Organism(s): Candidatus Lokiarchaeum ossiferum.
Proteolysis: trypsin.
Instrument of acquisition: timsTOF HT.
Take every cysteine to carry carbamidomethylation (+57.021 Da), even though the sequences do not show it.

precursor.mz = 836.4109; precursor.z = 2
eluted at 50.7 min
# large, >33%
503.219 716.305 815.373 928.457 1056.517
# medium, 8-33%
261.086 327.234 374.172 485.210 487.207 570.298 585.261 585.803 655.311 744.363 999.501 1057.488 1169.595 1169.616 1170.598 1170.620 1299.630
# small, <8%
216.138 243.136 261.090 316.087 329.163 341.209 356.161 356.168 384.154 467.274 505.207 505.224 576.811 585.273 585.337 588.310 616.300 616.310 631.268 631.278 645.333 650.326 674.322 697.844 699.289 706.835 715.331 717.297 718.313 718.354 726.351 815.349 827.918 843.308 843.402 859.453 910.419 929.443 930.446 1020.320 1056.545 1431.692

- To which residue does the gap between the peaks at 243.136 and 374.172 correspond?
  Here the gap is 131.036, a match for methionine (M) with its residue mass of 131.040.

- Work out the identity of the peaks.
  b2 = 243.136 | internal ME = 261.090 | b3-H2O = 356.161 | b3 = 374.172 | b4-H2O = 485.210 | b4 = 503.219 | y5 = 585.261 | a5 = 588.310 | b5 = 616.300 | b6-H2O = 655.311 | y6-NH3 = 699.289 | y13-NH3++ = 706.835 | y13++ = 715.331 | y6 = 716.305 | b7-H2O = 726.351 | b7 = 744.363 | y7 = 815.373 | y8 = 928.457 | y9 = 999.501 | y10 = 1056.517 | y11 = 1169.595 | y11 isotope = 1170.598

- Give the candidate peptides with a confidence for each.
  EIMEIGAIVMDDAHK - 99%

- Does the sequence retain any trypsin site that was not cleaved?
  None were missed.

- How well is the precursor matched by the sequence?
  theoretical_mz=836.4077; error=+3.9 ppm.

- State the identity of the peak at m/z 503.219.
  Peak m/z 503.219 -> b4: the first 4 residues (EIME), charge 1+.